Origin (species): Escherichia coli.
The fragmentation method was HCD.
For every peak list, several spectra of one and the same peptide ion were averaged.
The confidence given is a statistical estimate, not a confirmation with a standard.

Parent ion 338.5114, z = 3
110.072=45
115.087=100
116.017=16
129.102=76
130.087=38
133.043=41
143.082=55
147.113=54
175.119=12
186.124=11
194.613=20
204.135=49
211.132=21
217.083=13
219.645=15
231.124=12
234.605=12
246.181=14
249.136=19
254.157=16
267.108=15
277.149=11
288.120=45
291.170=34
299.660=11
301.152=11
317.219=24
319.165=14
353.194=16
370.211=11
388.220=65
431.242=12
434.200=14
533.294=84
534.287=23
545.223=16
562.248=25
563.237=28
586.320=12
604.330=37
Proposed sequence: KHSIC[Carbamidomethyl]PSGK
Conf.: 0.99
Formula: C42H72N14O13S
Theoretical neutral mass: 1012.5124 Da
Matched intensity: 42%
Organism: Escherichia coli
Matched peaks:
| m/z | ion |
|---|---|
| 110.072 | immonium H |
| 129.102 | y1-H2O |
| 130.087 | y1-NH3 |
| 133.043 | immonium C(cam) |
| 147.113 | y1 |
| 186.124 | y2-H2O |
| 194.613 | y4++ |
| 204.135 | y2 |
| 249.136 | b2-NH3 |
| 291.170 | y3 |
| 353.194 | b3 |
| 370.211 | y4-H2O |
| 388.220 | y4 |